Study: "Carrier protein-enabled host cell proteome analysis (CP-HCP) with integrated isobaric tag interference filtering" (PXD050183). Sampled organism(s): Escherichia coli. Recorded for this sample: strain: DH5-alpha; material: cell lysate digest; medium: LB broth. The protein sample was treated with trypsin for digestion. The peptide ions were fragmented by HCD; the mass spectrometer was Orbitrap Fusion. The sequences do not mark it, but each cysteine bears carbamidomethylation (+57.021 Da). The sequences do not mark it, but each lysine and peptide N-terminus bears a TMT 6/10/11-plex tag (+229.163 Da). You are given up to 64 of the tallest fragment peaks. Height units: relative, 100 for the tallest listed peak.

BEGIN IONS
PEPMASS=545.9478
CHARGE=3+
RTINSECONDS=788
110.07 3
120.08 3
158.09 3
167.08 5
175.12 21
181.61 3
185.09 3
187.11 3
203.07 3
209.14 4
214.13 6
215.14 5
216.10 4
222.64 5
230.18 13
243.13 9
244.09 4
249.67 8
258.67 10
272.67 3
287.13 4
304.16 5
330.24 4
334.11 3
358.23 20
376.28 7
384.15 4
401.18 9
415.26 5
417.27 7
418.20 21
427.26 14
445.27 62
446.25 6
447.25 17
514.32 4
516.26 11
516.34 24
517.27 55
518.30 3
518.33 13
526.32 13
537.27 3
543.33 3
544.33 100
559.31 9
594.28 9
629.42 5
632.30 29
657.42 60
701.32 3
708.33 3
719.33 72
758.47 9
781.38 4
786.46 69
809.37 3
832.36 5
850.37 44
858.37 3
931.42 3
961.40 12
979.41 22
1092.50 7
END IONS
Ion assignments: 175.12 [y1], 304.16 [y2], 418.20 [y3], 517.27 [y4], 632.30 [y5], 719.33 [y6], 850.37 [y7], 979.41 [y8], 1092.50 [y9], 657.42 [b4], 786.46 [b5], 158.09 [y1-NH3], 287.13 [y2-NH3], 401.18 [y3-NH3], 701.32 [y6-H2O], 832.36 [y7-H2O], 961.40 [y8-H2O], 187.11 [int(SV)], 203.07 [int(SD)], 215.14 [int(LE-CO)], 216.10 [int(NE-CO)], 243.13 [int(LE)], 244.09 [int(NE)], 334.11 [int(MSD)]
Interpretation: QSVLEMSDVNER, confident
Modified residues: only the fixed ones
Chemical formula: C64[13C]4H115N18[15N]O25S
Monoisotopic mass: 1634.8137 Da
Cleavages seen: 9 of 11
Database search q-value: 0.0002
Protein: Lon protease (lon, P0A9M0)
Species: Escherichia coli
Measured neutral mass: 1634.822 Da
Residues the ladder does not order: Q1-V3